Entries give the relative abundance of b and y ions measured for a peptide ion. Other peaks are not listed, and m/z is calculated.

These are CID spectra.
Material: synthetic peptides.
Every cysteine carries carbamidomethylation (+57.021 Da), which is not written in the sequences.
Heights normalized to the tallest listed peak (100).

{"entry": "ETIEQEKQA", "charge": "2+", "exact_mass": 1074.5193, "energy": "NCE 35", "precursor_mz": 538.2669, "peakList": [[218.114, 18, "y(2)"], [231.098, 4, "b(2)"], [344.182, 4, "b(3)"], [346.208, 27, "y(3)"], [366.680, 2, "y(6)++"], [423.222, 10, "y(7)++"], [429.714, 11, "b(7)++"], [473.224, 9, "b(4)"], [475.251, 34, "y(4)"], [493.743, 100, "b(8)++"], [601.283, 6, "b(5)"], [603.310, 28, "y(5)"], [730.325, 17, "b(6)"], [732.352, 27, "y(6)"], [845.436, 13, "y(7)"], [858.420, 55, "b(7)"], [946.484, 1, "y(8)"], [986.479, 1, "b(8)"]]}

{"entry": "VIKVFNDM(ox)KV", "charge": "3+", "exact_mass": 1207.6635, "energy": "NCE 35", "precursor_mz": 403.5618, "peakList": [[213.160, 11, "b(2)"], [254.625, 3, "y(4)++"], [294.199, 2, "b(5)++"], [311.647, 1, "y(5)++"], [341.255, 1, "b(3)"], [351.221, 4, "b(6)++"], [385.181, 7, "y(6)++"], [393.217, 8, "y(3)"], [408.734, 1, "b(7)++"], [434.715, 2, "y(7)++"], [440.323, 3, "b(4)"], [482.252, 3, "b(8)++"], [498.763, 100, "y(8)++"], [508.244, 6, "y(4)"], [546.299, 8, "b(9)++"], [555.305, 49, "y(9)++"], [587.392, 2, "b(5)"], [622.286, 3, "y(5)"], [769.355, 1, "y(6)"], [868.423, 2, "y(7)"]]}

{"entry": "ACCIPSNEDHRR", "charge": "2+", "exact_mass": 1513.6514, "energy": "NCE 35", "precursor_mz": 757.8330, "peakList": [[392.106, 17, "b(3)"], [468.279, 100, "y(3)"], [505.190, 17, "b(4)"], [562.284, 4, "y(9)++"], [583.306, 9, "y(4)"], [642.299, 13, "y(10)++"], [712.349, 39, "y(5)"], [932.360, 9, "b(8)"], [1010.476, 13, "y(8)"], [1047.387, 30, "b(9)"], [1340.547, 13, "b(11)"]]}

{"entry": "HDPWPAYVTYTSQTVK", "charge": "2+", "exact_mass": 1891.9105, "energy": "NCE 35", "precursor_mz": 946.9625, "peakList": [[347.229, 2, "y(3)"], [350.146, 1, "b(3)"], [475.287, 2, "y(4)"], [536.225, 21, "b(4)"], [562.320, 4, "y(5)"], [615.783, 3, "b(10)++"], [633.278, 2, "b(5)"], [663.367, 7, "y(6)"], [666.306, 1, "b(11)++"], [679.354, 11, "y(12)++"], [704.315, 7, "b(6)"], [709.822, 1, "b(12)++"], [772.393, 14, "y(13)++"], [773.852, 2, "b(13)++"], [820.920, 37, "y(14)++"], [824.376, 6, "b(14)++"], [826.430, 7, "y(7)"], [867.378, 9, "b(7)"], [873.910, 4, "b(15)++"], [878.433, 21, "y(15)++"], [927.478, 19, "y(8)"], [966.447, 8, "b(8)"], [1026.547, 19, "y(9)"], [1067.495, 4, "b(9)"], [1189.610, 11, "y(10)"], [1230.558, 5, "b(10)"], [1260.647, 8, "y(11)"], [1331.605, 2, "b(11)"], [1357.700, 94, "y(12)"], [1418.638, 2, "b(12)"], [1543.779, 4, "y(13)"], [1546.696, 2, "b(13)"], [1640.832, 100, "y(14)"], [1746.812, 3, "b(15)"], [1755.859, 2, "y(15)"]]}

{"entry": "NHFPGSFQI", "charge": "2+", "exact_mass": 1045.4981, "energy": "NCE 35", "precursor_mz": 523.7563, "peakList": [[252.109, 3, "b(2)"], [260.160, 8, "y(2)"], [277.130, 2, "b(5)++"], [394.180, 20, "b(7)++"], [399.178, 12, "b(3)"], [407.229, 7, "y(3)"], [458.209, 100, "b(8)++"], [466.735, 6, "y(8)++"], [494.261, 2, "y(4)"], [496.230, 5, "b(4)"], [553.252, 3, "b(5)"], [640.284, 15, "b(6)"], [648.335, 9, "y(6)"], [787.352, 21, "b(7)"], [795.404, 2, "y(7)"], [915.411, 19, "b(8)"]]}

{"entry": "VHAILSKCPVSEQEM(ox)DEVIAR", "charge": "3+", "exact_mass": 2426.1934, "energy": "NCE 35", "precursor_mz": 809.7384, "peakList": [[237.135, 7, "b(2)"], [246.156, 2, "y(2)"], [308.172, 11, "b(3)"], [359.240, 5, "y(3)"], [421.256, 7, "b(4)"], [458.309, 3, "y(4)"], [489.732, 2, "y(8)++"], [503.779, 1, "b(9)++"], [534.340, 8, "b(5)"], [553.761, 9, "y(9)++"], [587.351, 6, "y(5)"], [596.829, 2, "b(11)++"], [618.282, 2, "y(10)++"], [621.372, 5, "b(6)"], [661.798, 7, "y(11)++"], [702.378, 6, "y(6)"], [711.332, 1, "y(12)++"], [725.380, 9, "b(13)++"], [749.467, 5, "b(7)"], [759.859, 11, "y(13)++"], [789.901, 9, "b(14)++"], [839.874, 8, "y(14)++"], [849.413, 6, "y(7)"], [863.419, 2, "b(15)++"], [903.922, 8, "y(15)++"], [909.497, 4, "b(8)"], [920.932, 5, "b(16)++"], [947.438, 26, "y(16)++"], [978.456, 8, "y(8)"], [985.453, 6, "b(17)++"], [1003.980, 32, "y(17)++"], [1034.988, 5, "b(18)++"], [1060.522, 20, "y(18)++"], [1091.530, 9, "b(19)++"], [1096.040, 100, "y(19)++"], [1105.619, 6, "b(10)"], [1106.515, 7, "y(9)"], [1127.048, 6, "b(20)++"], [1192.651, 1, "b(11)"], [1235.557, 2, "y(10)"], [1321.693, 2, "b(12)"], [1322.589, 11, "y(11)"], [1518.710, 2, "y(13)"]]}

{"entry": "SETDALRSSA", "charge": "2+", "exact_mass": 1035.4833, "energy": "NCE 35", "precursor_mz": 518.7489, "peakList": [[177.087, 4, "y(2)"], [217.082, 43, "b(2)"], [264.119, 13, "y(3)"], [318.130, 14, "b(3)"], [387.193, 4, "b(7)++"], [410.712, 25, "y(8)++"], [420.220, 58, "y(4)"], [430.709, 4, "b(8)++"], [433.157, 12, "b(4)"], [474.225, 73, "b(9)++"], [475.233, 16, "y(9)++"], [504.194, 22, "b(5)"], [533.304, 42, "y(5)"], [604.341, 23, "y(6)"], [617.278, 22, "b(6)"], [719.368, 33, "y(7)"], [773.379, 36, "b(7)"], [820.416, 100, "y(8)"], [860.411, 11, "b(8)"], [947.443, 1, "b(9)"]]}

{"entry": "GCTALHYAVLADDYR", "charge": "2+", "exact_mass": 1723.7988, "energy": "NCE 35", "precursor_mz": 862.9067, "peakList": [[338.182, 75, "y(2)"], [390.144, 5, "b(4)"], [402.179, 2, "b(7)++"], [453.209, 14, "y(3)"], [487.232, 2, "b(9)++"], [503.228, 5, "b(5)"], [543.267, 2, "y(9)++"], [543.774, 1, "b(10)++"], [568.236, 12, "y(4)"], [611.796, 11, "y(10)++"], [636.806, 3, "b(12)++"], [639.273, 27, "y(5)"], [640.287, 44, "b(6)"], [668.338, 9, "y(11)++"], [694.319, 3, "b(13)++"], [703.857, 10, "y(12)++"], [752.357, 53, "y(6)"], [754.381, 23, "y(13)++"], [775.851, 9, "b(14)++"], [803.350, 48, "b(7)"], [834.396, 11, "y(14)++"], [851.426, 25, "y(7)"], [874.388, 17, "b(8)"], [922.463, 80, "y(8)"], [973.456, 45, "b(9)"], [1085.526, 93, "y(9)"], [1086.540, 63, "b(10)"], [1157.577, 17, "b(11)"], [1222.585, 100, "y(10)"], [1272.604, 26, "b(12)"], [1335.669, 17, "y(11)"], [1387.631, 91, "b(13)"], [1406.706, 6, "y(12)"], [1507.754, 3, "y(13)"], [1550.694, 2, "b(14)"]]}